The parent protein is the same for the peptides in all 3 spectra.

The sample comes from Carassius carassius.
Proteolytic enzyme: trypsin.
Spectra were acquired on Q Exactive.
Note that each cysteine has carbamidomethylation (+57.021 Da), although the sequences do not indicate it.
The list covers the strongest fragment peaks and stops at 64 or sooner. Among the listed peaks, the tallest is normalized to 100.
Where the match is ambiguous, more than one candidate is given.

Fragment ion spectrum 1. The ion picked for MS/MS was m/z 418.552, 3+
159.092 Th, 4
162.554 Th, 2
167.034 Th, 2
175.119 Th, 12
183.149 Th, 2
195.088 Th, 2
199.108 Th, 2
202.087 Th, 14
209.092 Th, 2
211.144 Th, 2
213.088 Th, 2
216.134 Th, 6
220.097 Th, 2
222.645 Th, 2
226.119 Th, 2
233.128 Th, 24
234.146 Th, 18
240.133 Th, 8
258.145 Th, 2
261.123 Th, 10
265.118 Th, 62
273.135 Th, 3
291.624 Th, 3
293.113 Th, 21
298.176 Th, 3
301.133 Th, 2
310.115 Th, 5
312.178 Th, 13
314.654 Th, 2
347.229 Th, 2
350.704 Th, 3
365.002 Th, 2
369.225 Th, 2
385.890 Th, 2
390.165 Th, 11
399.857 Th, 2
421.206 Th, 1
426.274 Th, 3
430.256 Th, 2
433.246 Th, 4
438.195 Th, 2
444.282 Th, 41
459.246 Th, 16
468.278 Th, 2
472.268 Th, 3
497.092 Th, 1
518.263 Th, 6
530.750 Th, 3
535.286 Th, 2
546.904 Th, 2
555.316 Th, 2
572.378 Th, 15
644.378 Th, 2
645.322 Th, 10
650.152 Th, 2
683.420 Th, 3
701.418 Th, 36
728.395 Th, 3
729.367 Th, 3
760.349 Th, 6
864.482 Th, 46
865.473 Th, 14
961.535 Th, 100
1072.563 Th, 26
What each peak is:
234.146  y2
347.229  y3
444.282  y4
222.645  y4++
572.378  y5
701.418  y6
864.482  y7
961.535  y8
293.113  b2
390.165  b3
216.134  y2-H2O
426.274  y4-H2O
472.268  y8-H2O++
1072.563  y9-H2O
265.118  a2
183.149  internal PI-CO
211.144  internal PI
233.128  internal PY-CO
240.133  internal EK-H2O
258.145  internal EK
261.123  internal PY
298.176  internal PIS
421.206  internal YEK
468.278  internal EKPI
518.263  internal PYEK
728.395  internal PYEKPI
Putative peptide: YEPYEKPISK
Confidence: 99%

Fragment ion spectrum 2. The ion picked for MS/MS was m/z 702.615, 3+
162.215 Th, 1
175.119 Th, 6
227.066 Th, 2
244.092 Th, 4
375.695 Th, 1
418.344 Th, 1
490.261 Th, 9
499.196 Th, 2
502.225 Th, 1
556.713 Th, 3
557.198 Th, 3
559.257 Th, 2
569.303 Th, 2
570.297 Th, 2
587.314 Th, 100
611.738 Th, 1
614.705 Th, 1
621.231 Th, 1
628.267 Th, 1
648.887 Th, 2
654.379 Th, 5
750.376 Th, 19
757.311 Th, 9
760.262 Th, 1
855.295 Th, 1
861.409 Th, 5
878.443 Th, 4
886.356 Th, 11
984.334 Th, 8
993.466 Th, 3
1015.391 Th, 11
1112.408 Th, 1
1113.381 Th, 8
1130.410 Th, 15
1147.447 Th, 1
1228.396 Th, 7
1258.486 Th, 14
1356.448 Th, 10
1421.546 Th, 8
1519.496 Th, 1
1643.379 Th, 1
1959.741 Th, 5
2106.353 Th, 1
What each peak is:
175.119  y1
490.261  y4
587.314  y5
750.376  y6
375.695  y6++
878.443  y7
993.466  y8
502.225  b4
559.257  b5
855.295  b7
984.334  b8
1113.381  b9
557.198  b9++
1228.396  b10
614.705  b10++
1356.448  b11
1519.496  b12
760.262  b12++
569.303  y5-H2O
570.297  y5-NH3
861.409  y7-NH3
628.267  b6-H3PO4
757.311  b7-H3PO4
886.356  b8-H3PO4
1015.391  b9-H3PO4
1130.410  b10-H3PO4
1258.486  b11-H3PO4
1421.546  b12-H3PO4
244.092  internal DQ
Putative peptide: DTERGS(ph)EEEDQYPSLDR
Confidence: 98%

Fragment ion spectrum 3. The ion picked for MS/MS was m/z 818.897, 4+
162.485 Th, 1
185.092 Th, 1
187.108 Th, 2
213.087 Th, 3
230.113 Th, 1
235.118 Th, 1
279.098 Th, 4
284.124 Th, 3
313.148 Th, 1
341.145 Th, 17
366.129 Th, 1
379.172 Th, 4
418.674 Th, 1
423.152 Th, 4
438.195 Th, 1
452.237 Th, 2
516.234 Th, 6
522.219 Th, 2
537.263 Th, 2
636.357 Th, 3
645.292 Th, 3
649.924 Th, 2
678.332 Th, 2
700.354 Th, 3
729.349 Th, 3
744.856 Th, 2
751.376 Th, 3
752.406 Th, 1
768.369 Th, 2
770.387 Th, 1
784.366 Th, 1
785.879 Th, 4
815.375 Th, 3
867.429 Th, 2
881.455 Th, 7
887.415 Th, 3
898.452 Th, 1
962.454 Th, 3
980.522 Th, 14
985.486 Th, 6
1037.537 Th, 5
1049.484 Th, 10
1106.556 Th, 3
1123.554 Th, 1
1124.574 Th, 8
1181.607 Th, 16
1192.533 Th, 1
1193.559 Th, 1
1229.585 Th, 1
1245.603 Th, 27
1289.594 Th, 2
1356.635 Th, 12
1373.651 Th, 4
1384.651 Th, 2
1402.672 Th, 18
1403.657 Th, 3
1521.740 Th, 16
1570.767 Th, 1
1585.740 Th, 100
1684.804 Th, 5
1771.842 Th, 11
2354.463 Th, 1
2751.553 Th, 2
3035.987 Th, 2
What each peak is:
379.172  y3
516.234  y4
700.354  y6
815.375  y7
962.454  y8
1049.484  y9
1245.603  y11
1373.651  y12
744.856  y13++
1585.740  y14
1684.804  y15
1771.842  y16
752.406  b6
881.455  b7
980.522  b8
1037.537  b9
1124.574  b10
1402.672  b12
751.376  b13++
1229.585  b22++
452.237  y4-CH4SO
636.357  y6-CH4SO
898.452  y8-CH4SO
985.486  y9-CH4SO
1181.607  y11-CH4SO
1356.635  y12-NH3
678.332  y12-H2O++
1521.740  y14-CH4SO
784.366  y14-H2O++
1106.556  b10-H2O
1384.651  b12-H2O
1570.767  b14-H2O
785.879  b14-H2O++
185.092  internal PD-CO
187.108  internal VS
213.087  internal PD
235.118  internal PH
279.098  internal YD
341.145  internal PDQ
366.129  internal SYD
423.152  internal GSYD
438.195  internal PDQP
537.263  internal PDQPV
768.369  internal PHLQYE
Putative peptide: IPHLQYEVGSYDVSVPDQPVSFDAIHGM(ox)R
Confidence: 99%

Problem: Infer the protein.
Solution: Microtubule-associated protein 1B-like isoform X1 (LOC113066880, A0A6P6ME03, Carassius auratus).